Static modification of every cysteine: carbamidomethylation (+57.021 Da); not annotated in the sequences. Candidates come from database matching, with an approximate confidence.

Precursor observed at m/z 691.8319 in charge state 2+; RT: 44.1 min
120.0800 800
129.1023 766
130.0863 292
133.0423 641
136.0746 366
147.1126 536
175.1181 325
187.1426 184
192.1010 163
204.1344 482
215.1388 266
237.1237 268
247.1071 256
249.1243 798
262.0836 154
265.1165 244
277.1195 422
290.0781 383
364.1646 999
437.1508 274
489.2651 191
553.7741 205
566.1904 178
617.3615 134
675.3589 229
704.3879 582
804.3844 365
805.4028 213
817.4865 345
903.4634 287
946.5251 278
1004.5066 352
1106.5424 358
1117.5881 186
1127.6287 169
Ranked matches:
- FECEISKENVK	near certain, 99%
Molecular formula: C59H95N15O21S
Calculated mass: 1381.6548 Da
Precursor mass error: -4.0 ppm
Matched intensity: 58%
Cleavages seen: 7 of 10
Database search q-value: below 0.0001
Observed mass: 1381.649 Da
Residues the ladder does not order: F1-E2, E8-V10
Fragment annotation:
120.0800 800 immonium F
129.1023 766 y1-18
130.0863 292 y1-17
133.0423 641 immonium C(cam)
136.0746 366 ?
147.1126 536 y1
175.1181 325 ?
187.1426 184 ?
192.1010 163 ?
204.1344 482 ?
215.1388 266 ?
237.1237 268 ?
247.1071 256 ?
249.1243 798 a2
262.0836 154 internal-EC-28
265.1165 244 ?
277.1195 422 b2
290.0781 383 internal-EC
364.1646 999 ?
437.1508 274 b3
489.2651 191 y4
553.7741 205 y9^2
566.1904 178 b4
617.3615 134 y5
675.3589 229 ?
704.3879 582 y6
804.3844 365 ?
805.4028 213 ?
817.4865 345 y7
903.4634 287 ?
946.5251 278 y8
1004.5066 352 ?
1106.5424 358 y9
1117.5881 186 ?
1127.6287 169 ?

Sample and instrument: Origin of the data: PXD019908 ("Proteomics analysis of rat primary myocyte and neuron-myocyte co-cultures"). The sample was sourced from Rattus norvegicus. Digestion of the proteins employed trypsin. Data acquired on Q Exactive.